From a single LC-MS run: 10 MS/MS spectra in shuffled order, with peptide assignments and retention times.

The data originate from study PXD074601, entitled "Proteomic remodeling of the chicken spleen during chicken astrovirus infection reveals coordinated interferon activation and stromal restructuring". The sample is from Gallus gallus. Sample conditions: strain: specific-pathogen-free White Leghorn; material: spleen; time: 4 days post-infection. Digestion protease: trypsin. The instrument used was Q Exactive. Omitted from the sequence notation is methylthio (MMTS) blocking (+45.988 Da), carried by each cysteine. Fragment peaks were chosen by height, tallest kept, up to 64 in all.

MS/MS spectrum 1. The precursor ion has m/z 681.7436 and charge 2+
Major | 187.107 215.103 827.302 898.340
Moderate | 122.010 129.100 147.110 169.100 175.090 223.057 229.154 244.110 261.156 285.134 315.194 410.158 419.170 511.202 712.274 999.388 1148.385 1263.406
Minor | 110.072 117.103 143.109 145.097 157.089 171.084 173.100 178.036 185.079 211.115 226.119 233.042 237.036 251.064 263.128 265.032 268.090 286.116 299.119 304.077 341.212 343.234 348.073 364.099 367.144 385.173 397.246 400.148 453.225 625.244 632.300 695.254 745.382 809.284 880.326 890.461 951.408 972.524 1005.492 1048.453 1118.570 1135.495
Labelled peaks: y2+ = 261.156; y4+ = 511.202; y5+ = 625.244; y6+ = 712.274; y7+ = 827.302; y8+ = 898.340; y9+ = 999.388; y10+ = 1148.385; y11+ = 1263.406; b2+ = 215.103; b3+ = 364.099; y6-NH3+ = 695.254; y7-H2O+ = 809.284; y8-H2O+ = 880.326; a2+ = 187.107; internal DC-CO = 237.036; internal DC = 265.032
Best candidate: VDCTAN(+0.98)SNTCNK
Reliability: very high
Runners-up: -
RT (min): 51.5

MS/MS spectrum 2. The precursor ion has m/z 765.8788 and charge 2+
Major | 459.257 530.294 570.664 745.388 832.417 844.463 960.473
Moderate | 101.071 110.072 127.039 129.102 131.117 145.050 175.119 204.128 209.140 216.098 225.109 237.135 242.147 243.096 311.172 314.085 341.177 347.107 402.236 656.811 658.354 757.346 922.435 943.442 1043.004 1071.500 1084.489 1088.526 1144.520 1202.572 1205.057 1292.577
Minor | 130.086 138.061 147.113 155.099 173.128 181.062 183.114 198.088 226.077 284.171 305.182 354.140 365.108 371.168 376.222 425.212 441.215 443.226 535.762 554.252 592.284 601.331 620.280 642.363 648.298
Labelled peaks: y1+ = 147.113; y3+ = 305.182; y4+ = 402.236; y5+ = 459.257; y6+ = 530.294; y7+ = 601.331; y8+ = 658.354; y9+ = 745.388; y10+ = 832.417; y11+ = 960.473; y12+ = 1088.526; y13+ = 1202.572; b4+ = 443.226; y1-H2O+ = 129.102; y1-NH3+ = 130.086; y11-NH3+ = 943.442; y12-NH3+ = 1071.500; y12-H2O++ = 535.762; y14-H2O++ = 656.811; b2-H2O+ = 183.114; b3-H2O+ = 311.172; b4-H2O+ = 425.212; b5-NH3+ = 554.252; a2+ = 173.128; internal SQ-H2O = 198.088; internal SQ = 216.098; internal QNQ = 371.168; imm Q = 101.071
Best candidate: LSQNQQSSGAAGPTGK
Reliability: very high
Runners-up: -
RT (min): 19.3

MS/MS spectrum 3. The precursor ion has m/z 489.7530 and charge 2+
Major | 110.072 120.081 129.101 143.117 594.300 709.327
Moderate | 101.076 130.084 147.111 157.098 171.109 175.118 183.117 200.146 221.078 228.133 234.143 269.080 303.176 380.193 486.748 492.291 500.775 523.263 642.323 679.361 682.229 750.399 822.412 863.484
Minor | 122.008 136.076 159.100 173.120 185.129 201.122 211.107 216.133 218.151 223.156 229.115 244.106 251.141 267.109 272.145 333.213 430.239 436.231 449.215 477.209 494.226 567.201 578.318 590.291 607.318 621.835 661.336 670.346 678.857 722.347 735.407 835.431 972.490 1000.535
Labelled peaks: y1+ = 175.118; y3+ = 436.231; y4+ = 523.263; y5+ = 594.300; y6+ = 709.327; y7+ = 822.412; b2+ = 157.098; a2+ = 129.101; imm F = 120.081
Best candidate: GVLDASFNR
Reliability: very high
Runners-up: -
RT (min): 68.4

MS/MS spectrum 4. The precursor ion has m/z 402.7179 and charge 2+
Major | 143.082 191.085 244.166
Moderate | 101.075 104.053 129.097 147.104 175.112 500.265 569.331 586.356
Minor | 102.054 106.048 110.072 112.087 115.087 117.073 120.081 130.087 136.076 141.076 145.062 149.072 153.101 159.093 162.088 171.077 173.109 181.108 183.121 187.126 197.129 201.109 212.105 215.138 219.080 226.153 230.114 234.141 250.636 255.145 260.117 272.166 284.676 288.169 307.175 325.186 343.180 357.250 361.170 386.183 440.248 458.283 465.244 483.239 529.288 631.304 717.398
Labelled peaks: y2+ = 244.166; y3+ = 357.250; y5+ = 586.356; y6+ = 717.398; b2+ = 219.080; y1-NH3+ = 130.087; y5-NH3+ = 569.331; y5-H2O++ = 284.676; a2+ = 191.085; internal QTLP = 440.248; imm M = 104.053
Best candidate: SMQTLPK
Reliability: high
Runners-up: -
RT (min): 32.3

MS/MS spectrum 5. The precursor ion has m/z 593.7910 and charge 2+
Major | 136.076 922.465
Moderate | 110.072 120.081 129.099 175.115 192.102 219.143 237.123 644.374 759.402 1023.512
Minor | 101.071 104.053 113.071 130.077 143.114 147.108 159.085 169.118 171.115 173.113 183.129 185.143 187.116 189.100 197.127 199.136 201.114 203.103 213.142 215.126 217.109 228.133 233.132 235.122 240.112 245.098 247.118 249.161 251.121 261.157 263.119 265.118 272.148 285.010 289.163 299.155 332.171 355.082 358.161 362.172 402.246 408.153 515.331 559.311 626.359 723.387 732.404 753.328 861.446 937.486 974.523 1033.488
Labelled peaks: y2+ = 289.163; y3+ = 402.246; y4+ = 515.331; y5+ = 644.374; y6+ = 759.402; y7+ = 922.465; y8+ = 1023.512; b2+ = 265.118; y5-H2O+ = 626.359; a2+ = 237.123; internal LN = 228.133; internal DEL = 358.161; imm Y = 136.076
Best candidate: YTYDELLNR
Reliability: very high
Runners-up: -
RT (min): 80.6

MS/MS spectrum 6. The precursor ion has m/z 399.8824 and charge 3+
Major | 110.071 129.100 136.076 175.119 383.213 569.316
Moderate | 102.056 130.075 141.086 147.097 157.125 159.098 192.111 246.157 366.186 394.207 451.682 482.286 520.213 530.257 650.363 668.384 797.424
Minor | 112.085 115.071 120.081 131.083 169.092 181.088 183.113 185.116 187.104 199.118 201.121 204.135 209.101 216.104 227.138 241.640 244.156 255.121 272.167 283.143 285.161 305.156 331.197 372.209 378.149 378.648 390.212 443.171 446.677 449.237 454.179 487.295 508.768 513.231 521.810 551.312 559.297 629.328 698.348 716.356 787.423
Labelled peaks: y1+ = 175.119; y2+ = 246.157; y3+ = 383.213; y3++ = 192.111; y4+ = 482.286; y5+ = 569.316; y5++ = 285.161; y6+ = 668.384; y7+ = 797.424; b6+ = 530.257; b7+ = 629.328; b8+ = 716.356; y3-NH3+ = 366.186; y5-H2O+ = 551.312; y7-H2O++ = 390.212; b4-NH3+ = 283.143; b6-NH3+ = 513.231; b8-H2O+ = 698.348; precursor-NH3+++ = 394.207; internal HA = 209.101; imm E = 102.056; imm H = 110.071; imm R-NH3 = 112.085
Best candidate: KGGGTEVSVHAR
Reliability: very high
Runners-up: -
RT (min): 19.1

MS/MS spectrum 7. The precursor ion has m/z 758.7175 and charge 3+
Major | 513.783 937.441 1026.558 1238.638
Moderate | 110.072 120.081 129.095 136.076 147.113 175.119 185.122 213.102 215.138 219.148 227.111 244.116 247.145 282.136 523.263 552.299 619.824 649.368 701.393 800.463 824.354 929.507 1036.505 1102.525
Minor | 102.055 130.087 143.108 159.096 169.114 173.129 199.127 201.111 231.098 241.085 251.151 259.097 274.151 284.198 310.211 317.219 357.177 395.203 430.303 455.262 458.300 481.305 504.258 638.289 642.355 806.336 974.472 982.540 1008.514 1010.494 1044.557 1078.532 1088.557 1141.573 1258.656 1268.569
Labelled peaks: y1+ = 175.119; y6+ = 701.393; y7+ = 800.463; y8+ = 929.507; y9+ = 1026.558; y9++ = 513.783; y11+ = 1238.638; y11++ = 619.824; b4+ = 395.203; b5+ = 523.263; b6+ = 638.289; b8+ = 824.354; b9+ = 937.441; b10+ = 1036.505; b8-H2O+ = 806.336; a10+ = 1008.514; internal HL = 251.151; internal AIV = 284.198; internal LVP = 310.211; internal LQN(+0.98) = 357.177; imm E = 102.055; imm H = 110.072
Best candidate: SGHLQN(+0.98)GELVPDPEVNEAIVR
Reliability: very high
Runners-up: -
RT (min): 91.7

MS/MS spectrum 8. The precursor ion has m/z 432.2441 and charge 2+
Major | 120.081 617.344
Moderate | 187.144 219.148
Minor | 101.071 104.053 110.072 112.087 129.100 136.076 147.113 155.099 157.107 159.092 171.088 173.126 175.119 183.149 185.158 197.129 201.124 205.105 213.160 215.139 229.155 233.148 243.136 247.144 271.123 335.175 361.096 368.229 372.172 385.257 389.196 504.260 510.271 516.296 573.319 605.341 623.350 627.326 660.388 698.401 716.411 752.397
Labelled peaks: y2+ = 229.155; y3+ = 385.257; y4+ = 516.296; y5+ = 617.344; y6+ = 716.411; b2+ = 247.144; y3-NH3+ = 368.229; y6-H2O+ = 698.401; a2+ = 219.148; internal VT = 201.124; internal TMR = 389.196; imm M = 104.053; imm R-NH3 = 112.087; imm F = 120.081
Best candidate: FVTMRPI
Reliability: very high
Runners-up: -
RT (min): 75.4

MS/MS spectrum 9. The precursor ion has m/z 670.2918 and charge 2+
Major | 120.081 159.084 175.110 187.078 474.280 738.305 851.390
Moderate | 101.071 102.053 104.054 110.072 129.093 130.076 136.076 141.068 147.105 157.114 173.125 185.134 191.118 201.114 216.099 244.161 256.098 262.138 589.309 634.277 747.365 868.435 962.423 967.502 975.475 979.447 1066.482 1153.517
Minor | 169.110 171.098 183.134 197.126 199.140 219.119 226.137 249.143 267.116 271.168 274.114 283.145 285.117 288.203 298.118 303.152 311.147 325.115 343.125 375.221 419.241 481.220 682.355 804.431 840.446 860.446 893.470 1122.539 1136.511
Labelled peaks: y2+ = 288.203; y3+ = 474.280; y4+ = 589.309; y5+ = 738.305; y6+ = 851.390; y7+ = 979.447; y8+ = 1066.482; y9+ = 1153.517; y7-NH3+ = 962.423; y7-H2O++ = 481.220; b4-H2O+ = 343.125; imm Q = 101.071
Best candidate: GESSQICDWIR
Reliability: very high
Runners-up: -
RT (min): 124.0

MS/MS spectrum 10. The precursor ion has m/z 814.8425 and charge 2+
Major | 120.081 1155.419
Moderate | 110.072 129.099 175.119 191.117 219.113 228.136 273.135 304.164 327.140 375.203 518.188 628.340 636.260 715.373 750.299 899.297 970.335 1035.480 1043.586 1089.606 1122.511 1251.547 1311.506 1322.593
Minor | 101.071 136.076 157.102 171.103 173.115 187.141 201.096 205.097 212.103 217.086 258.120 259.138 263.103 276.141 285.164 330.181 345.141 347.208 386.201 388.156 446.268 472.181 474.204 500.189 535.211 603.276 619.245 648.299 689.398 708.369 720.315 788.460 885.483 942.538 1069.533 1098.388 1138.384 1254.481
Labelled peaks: y1+ = 175.119; y5+ = 636.260; y6+ = 750.299; y7+ = 899.297; y8+ = 970.335; y9+ = 1098.388; y10+ = 1155.419; y11+ = 1254.481; y12+ = 1311.506; b2+ = 219.113; b4+ = 375.203; y10-NH3+ = 1138.384; a2+ = 191.117; a4+ = 347.208; internal NP = 212.103; internal AVG = 228.136; imm Q = 101.071; imm F = 120.081
Best candidate: FAVGVGQACNPSQCR
Reliability: very high
Runners-up: -
RT (min): 103.4